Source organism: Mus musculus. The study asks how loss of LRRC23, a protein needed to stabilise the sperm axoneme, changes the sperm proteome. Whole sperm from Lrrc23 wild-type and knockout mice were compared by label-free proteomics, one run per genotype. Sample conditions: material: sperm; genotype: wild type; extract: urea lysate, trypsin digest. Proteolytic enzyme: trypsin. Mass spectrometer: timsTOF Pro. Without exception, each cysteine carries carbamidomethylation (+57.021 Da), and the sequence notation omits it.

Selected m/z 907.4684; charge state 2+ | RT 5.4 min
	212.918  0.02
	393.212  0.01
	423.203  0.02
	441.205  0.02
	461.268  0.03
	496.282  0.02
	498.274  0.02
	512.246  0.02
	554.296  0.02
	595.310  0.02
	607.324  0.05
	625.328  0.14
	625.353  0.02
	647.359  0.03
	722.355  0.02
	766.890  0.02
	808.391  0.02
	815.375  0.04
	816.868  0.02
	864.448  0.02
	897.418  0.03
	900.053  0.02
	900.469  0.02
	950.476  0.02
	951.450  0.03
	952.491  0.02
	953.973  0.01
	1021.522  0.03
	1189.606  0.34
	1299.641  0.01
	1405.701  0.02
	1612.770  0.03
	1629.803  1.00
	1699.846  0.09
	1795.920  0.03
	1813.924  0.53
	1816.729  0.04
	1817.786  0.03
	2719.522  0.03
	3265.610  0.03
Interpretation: IAPQSQPAATDSSVSVQK
Posterior probability: 90%
Close rivals: none
Mods: none
Elemental formula: C76H128N22O29
Monoisotopic mass: 1812.9218 Da
Mass error: +0.3 ppm
Explained intensity: 78%
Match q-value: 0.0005
Source protein: Carnitine O-palmitoyltransferase 2, mitochondrial (Cpt2, P52825)
Position in protein: 397-414
Observed mass: 1812.922 Da
Order not fixed by the main ion series: I1-A2, Q4-Q6, P7-A8, T10-V14, S15-K18
What each peak is: y4 = 461.268, y9 = 950.476, y10 = 1021.522, y12 = 1189.606, y12(2+) = 595.310, y15(2+) = 766.890, y16 = 1629.803, b6 = 625.328, b9 = 864.448, y13-H2O = 1299.641, y16-NH3 = 1612.770, b4-NH3 = 393.212, b6-H2O = 607.324, prec = 1813.924, int. PQSQ = 441.205